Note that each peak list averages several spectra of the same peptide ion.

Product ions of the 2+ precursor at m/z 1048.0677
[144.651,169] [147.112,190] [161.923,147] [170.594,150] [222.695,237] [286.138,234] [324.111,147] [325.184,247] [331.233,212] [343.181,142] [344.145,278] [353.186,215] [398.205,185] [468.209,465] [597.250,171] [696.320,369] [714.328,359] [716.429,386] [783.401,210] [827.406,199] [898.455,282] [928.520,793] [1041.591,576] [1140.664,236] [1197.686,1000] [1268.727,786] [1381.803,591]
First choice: EAGIDEVIAGVLPDGKAEAIK (confidence 0.90)
Modified residues: none
Molecular formula: C92H155N23O32
Calculated mass: 2094.1208 Da
Matched intensity: 84%
From protein: Copper-exporting P-type ATPase (copA, Q59385)
Order not fixed by the main ion series: E1-V7, P13-D14, G15-E18, A19-I20
Fragment assignments: {"y1": 147.112, "internal GID": 286.138, "y3": 331.233, "internal DEV": 344.145, "b4-H2O": 353.186, "internal PDGK": 398.205, "b5-H2O": 468.209, "b6-H2O": 597.250, "b7-H2O": 696.320, "b7": 714.328, "y7": 716.429, "b8": 827.406, "b9": 898.455, "y9": 928.520, "y10": 1041.591, "y11": 1140.664, "y12": 1197.686, "y13": 1268.727, "y14": 1381.803}

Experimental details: Sample organism: Escherichia coli. MS/MS fragmentation: HCD.